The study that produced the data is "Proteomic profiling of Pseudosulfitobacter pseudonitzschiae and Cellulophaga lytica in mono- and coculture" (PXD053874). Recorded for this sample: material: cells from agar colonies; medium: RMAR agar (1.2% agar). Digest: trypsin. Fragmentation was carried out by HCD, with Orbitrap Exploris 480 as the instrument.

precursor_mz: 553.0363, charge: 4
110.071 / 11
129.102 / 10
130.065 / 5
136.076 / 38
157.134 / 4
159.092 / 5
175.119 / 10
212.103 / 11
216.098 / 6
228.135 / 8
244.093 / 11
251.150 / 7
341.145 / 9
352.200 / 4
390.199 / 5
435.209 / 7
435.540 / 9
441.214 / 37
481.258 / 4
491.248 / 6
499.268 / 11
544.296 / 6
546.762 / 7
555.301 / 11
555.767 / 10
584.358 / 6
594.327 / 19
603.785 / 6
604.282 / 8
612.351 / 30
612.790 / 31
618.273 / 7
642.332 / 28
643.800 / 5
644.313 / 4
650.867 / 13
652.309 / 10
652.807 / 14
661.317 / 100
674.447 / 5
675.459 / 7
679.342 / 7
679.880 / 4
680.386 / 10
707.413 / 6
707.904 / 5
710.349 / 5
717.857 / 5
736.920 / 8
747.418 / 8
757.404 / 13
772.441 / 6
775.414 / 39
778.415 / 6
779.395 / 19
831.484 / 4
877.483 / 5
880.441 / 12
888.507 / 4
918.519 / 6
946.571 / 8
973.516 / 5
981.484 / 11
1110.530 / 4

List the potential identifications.
IHTFLYLPNETTHSGSHVR (almost certain, 99%)

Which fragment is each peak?
y12^2 at 661.32 | b6 at 775.41 | imm(Y) at 136.08 | y12^3 at 441.21 | y11^2 at 612.79 | b5 at 612.35 | y6 at 642.33 | y7 at 779.40 | y12-NH3^2 at 652.81 | b6-H2O at 757.40 | y8 at 880.44 | y5 at 555.30 | b4 at 499.27 | imm(H) at 110.07 | PN internal at 212.10 | y9 at 981.48 | NE internal at 244.09 | y12-H2O^2 at 652.31 | y10^2 at 555.77 | y1 at 175.12 | PNE internal at 341.15 | a6 at 747.42 | y11-NH3^2 at 604.28 | b2 at 251.15 | y10-H2O^2 at 546.76 | y9^2 at 491.25 | a5 at 584.36 | y11-H2O^2 at 603.79 | NE-CO internal at 216.10 | y13^2 at 717.86 | y7^2 at 390.20 | b7 at 888.51 | b4-H2O at 481.26 | y10 at 1110.53 | b3 at 352.20